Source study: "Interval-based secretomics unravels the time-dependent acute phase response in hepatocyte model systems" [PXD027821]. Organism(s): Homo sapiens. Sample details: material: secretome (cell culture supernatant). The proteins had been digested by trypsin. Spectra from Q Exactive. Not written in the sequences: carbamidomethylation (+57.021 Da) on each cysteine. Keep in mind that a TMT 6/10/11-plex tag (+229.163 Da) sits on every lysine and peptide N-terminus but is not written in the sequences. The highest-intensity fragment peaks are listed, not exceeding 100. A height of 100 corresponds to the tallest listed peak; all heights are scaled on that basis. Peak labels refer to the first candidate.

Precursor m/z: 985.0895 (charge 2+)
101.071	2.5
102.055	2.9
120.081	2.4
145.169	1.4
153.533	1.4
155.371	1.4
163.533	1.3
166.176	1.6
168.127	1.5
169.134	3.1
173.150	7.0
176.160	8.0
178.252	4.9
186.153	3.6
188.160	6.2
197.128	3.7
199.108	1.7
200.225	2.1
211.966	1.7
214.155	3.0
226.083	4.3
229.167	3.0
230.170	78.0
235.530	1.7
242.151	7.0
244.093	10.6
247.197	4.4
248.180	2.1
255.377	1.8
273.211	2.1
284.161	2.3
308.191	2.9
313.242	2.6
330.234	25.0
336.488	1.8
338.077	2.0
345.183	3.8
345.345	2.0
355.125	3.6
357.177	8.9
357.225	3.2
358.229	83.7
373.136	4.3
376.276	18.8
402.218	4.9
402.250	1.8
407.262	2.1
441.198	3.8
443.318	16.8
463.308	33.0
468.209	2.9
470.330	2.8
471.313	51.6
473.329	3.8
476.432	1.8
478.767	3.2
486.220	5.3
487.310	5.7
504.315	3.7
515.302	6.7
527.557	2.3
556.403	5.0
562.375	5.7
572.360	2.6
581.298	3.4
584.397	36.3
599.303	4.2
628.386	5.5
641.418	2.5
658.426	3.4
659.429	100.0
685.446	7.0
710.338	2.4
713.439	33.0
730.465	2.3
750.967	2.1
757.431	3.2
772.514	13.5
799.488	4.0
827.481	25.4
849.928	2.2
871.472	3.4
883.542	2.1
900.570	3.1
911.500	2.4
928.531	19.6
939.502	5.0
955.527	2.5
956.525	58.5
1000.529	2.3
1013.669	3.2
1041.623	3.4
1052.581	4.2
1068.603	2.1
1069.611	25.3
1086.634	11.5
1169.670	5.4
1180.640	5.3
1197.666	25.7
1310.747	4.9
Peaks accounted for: 376.276 -> y1, 463.308 -> y2, 562.375 -> y3, 659.429 -> y4, 772.514 -> y5, 900.570 -> y6, 358.229 -> b1, 471.313 -> b2, 584.397 -> b3, 713.439 -> b4, 827.481 -> b5, 956.525 -> b6, 1069.611 -> b7, 1197.666 -> b8, 1310.747 -> b9, 641.418 -> y4-H2O, 883.542 -> y6-NH3, 939.502 -> b6-NH3, 1052.581 -> b7-NH3, 1180.640 -> b8-NH3, 330.234 -> a1, 443.318 -> a2, 556.403 -> a3, 685.446 -> a4, 799.488 -> a5, 928.531 -> a6, 1169.670 -> a8, 169.134 -> internal PV-CO, 197.128 -> internal PV, 214.155 -> internal LQ-CO, 226.083 -> internal EN-H2O, 242.151 -> internal LQ, 244.093 -> internal EN, 284.161 -> internal PVS, 355.125 -> internal ENE-H2O, 357.177 -> internal LEN, 373.136 -> internal ENE, 486.220 -> internal LENE, 101.071 -> Imm-Q, 102.055 -> Imm-E, 230.170 -> whole tag
Leading candidate: QILENELQIPVSK, 0.99
Modifications: only the fixed ones
Calculated mass: 1968.1661 Da
Bonds covered: 12 of 12
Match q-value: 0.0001
Protein: FAS-associated factor 1 (FAF1, Q9UNN5)
Taxon: Homo sapiens
Order taken from the database: none